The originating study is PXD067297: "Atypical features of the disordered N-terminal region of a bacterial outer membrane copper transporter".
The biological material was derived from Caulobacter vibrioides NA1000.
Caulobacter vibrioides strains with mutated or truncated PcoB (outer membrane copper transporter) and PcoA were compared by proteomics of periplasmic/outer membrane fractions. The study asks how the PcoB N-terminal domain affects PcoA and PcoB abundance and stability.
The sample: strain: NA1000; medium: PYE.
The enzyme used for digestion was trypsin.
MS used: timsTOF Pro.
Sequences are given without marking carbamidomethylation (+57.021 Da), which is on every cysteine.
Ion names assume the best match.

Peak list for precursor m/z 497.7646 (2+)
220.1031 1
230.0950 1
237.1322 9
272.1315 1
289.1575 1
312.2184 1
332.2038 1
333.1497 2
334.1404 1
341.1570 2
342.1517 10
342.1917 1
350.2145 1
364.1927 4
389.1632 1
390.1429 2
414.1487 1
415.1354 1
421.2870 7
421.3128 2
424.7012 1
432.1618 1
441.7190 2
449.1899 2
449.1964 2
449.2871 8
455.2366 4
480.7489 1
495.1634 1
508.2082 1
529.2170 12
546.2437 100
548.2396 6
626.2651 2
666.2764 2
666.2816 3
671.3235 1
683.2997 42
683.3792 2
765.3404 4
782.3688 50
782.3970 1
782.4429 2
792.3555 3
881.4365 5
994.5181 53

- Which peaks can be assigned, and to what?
  289.1575 y2 | 449.1899 y3 | 546.2437 y4 | 683.2997 y5 | 342.1517 y5^2+ | 782.3688 y6 | 881.4365 y7 | 449.2871 b4 | 272.1315 y2-17 | 432.1618 y3-17 | 529.2170 y4-17 | 666.2764 y5-17 | 765.3404 y6-17 | 421.2870 a4 | 994.5181 precursor | 237.1322 VH internal

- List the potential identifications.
    LVVHPCNR, probability 0.99

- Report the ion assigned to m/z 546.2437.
  m/z 546.2437 corresponds to y4, i.e. the last 4 residues (PCNR), charge 1+.

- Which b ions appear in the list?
  b4.

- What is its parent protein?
  LacI-family transcriptional regulator (CCNA_01556, A0A0H3C7Q7), residues 115 to 122.